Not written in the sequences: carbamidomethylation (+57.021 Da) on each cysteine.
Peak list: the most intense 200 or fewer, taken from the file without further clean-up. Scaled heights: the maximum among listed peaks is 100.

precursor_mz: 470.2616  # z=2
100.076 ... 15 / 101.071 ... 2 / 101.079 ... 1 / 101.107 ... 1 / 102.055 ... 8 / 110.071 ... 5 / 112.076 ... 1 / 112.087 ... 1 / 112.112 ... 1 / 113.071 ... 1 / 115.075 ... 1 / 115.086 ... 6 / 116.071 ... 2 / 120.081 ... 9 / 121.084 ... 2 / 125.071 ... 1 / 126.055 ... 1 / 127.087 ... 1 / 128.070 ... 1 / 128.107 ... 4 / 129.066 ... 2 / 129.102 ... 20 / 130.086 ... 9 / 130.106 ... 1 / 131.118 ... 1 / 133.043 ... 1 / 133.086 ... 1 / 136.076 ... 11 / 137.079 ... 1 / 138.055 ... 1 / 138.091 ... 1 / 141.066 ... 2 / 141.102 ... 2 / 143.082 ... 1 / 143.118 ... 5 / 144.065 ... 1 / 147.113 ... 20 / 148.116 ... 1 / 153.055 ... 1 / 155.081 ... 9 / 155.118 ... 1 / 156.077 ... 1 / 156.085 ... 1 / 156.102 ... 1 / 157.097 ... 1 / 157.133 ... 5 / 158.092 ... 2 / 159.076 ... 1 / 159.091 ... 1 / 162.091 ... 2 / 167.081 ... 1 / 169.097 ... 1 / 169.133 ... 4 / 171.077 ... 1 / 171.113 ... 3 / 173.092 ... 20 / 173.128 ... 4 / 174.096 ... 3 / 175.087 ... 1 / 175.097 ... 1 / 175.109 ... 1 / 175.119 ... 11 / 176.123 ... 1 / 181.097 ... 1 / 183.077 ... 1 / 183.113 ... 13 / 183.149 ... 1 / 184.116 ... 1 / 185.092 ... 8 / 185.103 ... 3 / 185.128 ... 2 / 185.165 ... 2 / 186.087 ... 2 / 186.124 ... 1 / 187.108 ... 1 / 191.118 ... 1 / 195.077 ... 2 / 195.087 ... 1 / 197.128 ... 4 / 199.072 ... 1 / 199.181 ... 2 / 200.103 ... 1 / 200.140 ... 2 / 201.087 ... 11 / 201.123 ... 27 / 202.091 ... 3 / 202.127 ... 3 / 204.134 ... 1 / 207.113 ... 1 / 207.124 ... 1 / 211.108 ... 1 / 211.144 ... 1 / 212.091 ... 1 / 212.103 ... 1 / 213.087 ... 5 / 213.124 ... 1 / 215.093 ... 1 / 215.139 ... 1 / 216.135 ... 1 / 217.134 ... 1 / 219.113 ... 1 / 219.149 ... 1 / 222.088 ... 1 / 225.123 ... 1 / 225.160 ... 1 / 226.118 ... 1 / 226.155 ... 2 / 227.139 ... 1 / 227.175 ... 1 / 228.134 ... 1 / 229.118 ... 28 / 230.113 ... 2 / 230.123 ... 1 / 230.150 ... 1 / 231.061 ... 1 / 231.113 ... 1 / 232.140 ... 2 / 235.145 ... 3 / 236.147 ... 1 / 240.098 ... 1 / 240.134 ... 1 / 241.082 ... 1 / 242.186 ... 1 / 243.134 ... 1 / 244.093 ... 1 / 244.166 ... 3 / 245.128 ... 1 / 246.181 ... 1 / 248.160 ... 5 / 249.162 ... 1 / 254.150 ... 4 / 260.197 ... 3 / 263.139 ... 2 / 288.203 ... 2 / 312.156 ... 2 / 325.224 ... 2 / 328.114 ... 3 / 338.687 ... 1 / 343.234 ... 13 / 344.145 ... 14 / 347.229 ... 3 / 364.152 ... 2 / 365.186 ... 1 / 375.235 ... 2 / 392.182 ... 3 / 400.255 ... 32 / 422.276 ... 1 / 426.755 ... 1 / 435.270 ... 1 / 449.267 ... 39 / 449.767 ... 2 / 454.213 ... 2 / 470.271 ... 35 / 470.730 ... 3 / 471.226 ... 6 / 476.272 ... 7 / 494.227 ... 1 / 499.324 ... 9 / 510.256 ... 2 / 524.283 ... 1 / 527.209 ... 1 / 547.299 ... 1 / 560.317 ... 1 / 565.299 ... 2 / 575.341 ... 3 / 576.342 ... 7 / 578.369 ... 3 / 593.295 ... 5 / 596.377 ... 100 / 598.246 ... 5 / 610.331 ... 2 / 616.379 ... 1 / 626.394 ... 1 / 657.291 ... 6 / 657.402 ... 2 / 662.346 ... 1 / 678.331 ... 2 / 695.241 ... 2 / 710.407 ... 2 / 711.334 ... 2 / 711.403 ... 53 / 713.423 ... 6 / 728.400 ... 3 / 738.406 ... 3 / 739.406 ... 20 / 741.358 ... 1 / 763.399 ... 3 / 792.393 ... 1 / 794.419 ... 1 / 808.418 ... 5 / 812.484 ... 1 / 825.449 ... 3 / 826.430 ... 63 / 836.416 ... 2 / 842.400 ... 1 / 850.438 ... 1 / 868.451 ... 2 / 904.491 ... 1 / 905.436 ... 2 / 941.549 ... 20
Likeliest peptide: LDDPVGPVK
How sure: 99%
Lower-ranked matches: none
Mods: none | Monoisotopic mass: 938.5073 Da | Precursor error: +1.4 ppm | Share of listed intensity explained: 48% | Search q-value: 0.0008
Fragment assignments:
ion	m/z
y6	596.377
y8	826.430
y7	711.403
y4	400.255
b2	229.118
a2	201.123
y1	147.113
y1-H2O	129.102
b3	344.145
y3	343.234
y5	499.324
int. GP	155.081
y1-NH3	130.086
int. DP-CO	185.092
int. DP	213.087
y8-H2O	808.418
int. PVG	254.150
int. PV-CO	169.133
int. PV	197.128
a2 13C	202.127
int. DDP	328.114
int. DPV	312.156
y3-H2O	325.224
int. GP-CO	127.087
y1-H2O 13C	130.106
y2	246.181
imm(K)	101.107
y1 13C	148.116
int. VG	157.097
b2-H2O	211.108
b2 13C	230.123
int. DD	231.061
int. GP 13C	156.085

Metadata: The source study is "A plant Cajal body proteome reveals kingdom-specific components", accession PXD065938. The sample derives from Nicotiana benthamiana. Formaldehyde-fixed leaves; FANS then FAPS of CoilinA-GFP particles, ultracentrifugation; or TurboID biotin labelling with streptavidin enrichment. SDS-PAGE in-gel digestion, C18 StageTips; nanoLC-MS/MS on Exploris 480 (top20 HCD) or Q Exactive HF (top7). The enzyme used for digestion was trypsin. Multiply charged fragments may be listed at their singly charged m/z, since the data were charge-deconvoluted.